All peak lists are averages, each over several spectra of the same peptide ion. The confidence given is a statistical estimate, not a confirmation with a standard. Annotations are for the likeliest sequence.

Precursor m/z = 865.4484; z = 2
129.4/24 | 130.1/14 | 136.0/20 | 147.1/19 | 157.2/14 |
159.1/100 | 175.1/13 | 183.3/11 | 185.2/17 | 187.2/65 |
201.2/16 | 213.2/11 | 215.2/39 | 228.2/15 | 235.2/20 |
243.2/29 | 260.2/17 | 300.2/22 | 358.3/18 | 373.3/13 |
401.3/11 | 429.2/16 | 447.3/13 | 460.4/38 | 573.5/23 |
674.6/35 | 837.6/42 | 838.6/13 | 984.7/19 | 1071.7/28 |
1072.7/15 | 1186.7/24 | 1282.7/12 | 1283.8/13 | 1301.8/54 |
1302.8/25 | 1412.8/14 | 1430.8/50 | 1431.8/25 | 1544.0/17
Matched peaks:
ion	m/z
imm. Y	136.0
y1	147.1
a2	159.1
b2	187.2
y2-17	243.2
y2	260.2
b3	300.2
y3	373.3
a4	401.3
b4	429.2
y4	460.4
y5	573.5
y6	674.6
y7	837.6
y7+i	838.6
y8	984.7
y9	1071.7
y9+i	1072.7
y10	1186.7
y11-18	1283.8
y11	1301.8
y11+i	1302.8
y12-18	1412.8
y12	1430.8
y12+i	1431.8
y13	1544.0
Interpretation: SVIEDDSFYTLSLLK (high, 99%)
Share of listed intensity explained: 76%; Residues whose order the peaks leave open: S1-V2

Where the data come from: The biological source of the sample is Zea mays. Peptides were fragmented with HCD. MS2 resolution: low (0.5 m/z tolerance).